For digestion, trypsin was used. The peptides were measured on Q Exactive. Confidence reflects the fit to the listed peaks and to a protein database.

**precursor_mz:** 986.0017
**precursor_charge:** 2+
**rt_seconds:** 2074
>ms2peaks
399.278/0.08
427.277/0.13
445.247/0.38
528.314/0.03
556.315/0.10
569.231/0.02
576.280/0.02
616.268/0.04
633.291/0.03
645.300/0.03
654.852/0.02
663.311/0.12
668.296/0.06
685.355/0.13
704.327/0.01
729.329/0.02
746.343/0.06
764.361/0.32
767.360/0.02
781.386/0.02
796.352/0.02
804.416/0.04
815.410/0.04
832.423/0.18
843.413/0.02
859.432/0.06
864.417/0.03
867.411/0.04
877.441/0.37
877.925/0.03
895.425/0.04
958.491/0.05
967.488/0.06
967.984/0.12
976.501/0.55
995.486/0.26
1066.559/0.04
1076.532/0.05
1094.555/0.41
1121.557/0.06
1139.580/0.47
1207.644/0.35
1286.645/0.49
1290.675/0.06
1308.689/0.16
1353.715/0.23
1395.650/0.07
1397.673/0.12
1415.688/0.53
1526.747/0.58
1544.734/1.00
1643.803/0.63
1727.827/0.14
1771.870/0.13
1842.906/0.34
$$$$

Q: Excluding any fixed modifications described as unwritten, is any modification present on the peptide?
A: Yes. What should be reported: dioxidation on W12.

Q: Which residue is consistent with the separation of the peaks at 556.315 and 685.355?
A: The gap equals 129.040 and corresponds to glutamate (E), which has a residue mass of 129.043.

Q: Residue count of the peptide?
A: Number of residues: 16.

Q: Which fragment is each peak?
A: 1544.73 (y12), 1643.80 (y13), 1526.75 (b12), 1415.69 (y11), 1286.65 (y10), 1139.58 (y9), 1094.56 (b9), 445.25 (y4), 877.44 (y7), 1207.64 (b10), 1842.91 (y15), 764.36 (y6), 995.49 (b8), 832.42 (b7), 1308.69 (b11), 1727.83 (b14), 1771.87 (y14), 685.36 (b6), 663.31 (y5), 1397.67 (y11-H2O), 556.32 (b5), 859.43 (y7-H2O), 746.34 (y6-H2O), 1121.56 (y9-H2O), 1290.68 (b11-H2O), 967.49 (a8), 958.49 (y8-H2O), 1066.56 (a9), 528.31 (a5), 877.93 (y14-NH3^2), 864.42 (b14^2), 645.30 (y5-H2O), 569.23 (int EEFY), 654.85 (b11^2)

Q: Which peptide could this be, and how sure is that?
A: KAQVEEFYVITW[+31.9898]NSPK, 90%

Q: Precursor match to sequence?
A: The computed m/z is 985.9965; the error is therefore +5.2 ppm.

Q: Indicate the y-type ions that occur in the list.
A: y4, y5, y6, y7, y9, y10, y11, y12, y13, y14 and y15.

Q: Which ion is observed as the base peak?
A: For m/z 1544.734, the assignment is y12: the last 12 residues (EEFYVITWNSPK), charge 1+.